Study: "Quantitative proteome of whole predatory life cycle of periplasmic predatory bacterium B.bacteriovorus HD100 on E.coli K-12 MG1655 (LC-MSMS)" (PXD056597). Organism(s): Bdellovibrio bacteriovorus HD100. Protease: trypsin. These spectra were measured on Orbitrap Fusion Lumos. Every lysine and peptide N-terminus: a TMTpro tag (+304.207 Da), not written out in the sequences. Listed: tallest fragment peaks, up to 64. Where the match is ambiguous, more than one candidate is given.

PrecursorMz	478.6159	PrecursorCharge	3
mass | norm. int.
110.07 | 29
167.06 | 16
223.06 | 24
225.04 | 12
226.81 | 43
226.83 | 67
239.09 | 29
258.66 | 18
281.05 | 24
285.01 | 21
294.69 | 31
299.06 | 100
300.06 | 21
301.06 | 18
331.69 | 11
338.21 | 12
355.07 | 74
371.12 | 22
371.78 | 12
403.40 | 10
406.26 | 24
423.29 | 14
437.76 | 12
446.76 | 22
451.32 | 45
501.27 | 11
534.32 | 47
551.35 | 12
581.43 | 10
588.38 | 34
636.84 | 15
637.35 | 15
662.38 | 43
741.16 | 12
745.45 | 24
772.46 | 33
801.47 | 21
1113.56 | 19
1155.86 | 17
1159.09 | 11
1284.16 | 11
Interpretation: TQQPSHK
Confidence in the match: 0.99
Alternatives: -
PTMs: only the fixed ones; Calculated monoisotopic mass: 1432.8284 Da; Bonds covered: 6 of 6; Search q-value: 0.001; Protein: Uncharacterized protein (Bd1907, Q6MLU7); Position in protein: 35-41; Order not shown by the fragments: none
Annotation: 110.07 (Imm-H) | 294.69 (y2²⁺) | 338.21 (y3²⁺) | 406.26 (b1) | 451.32 (y1) | 534.32 (b2) | 588.38 (y2) | 662.38 (b3) | 772.46 (y4)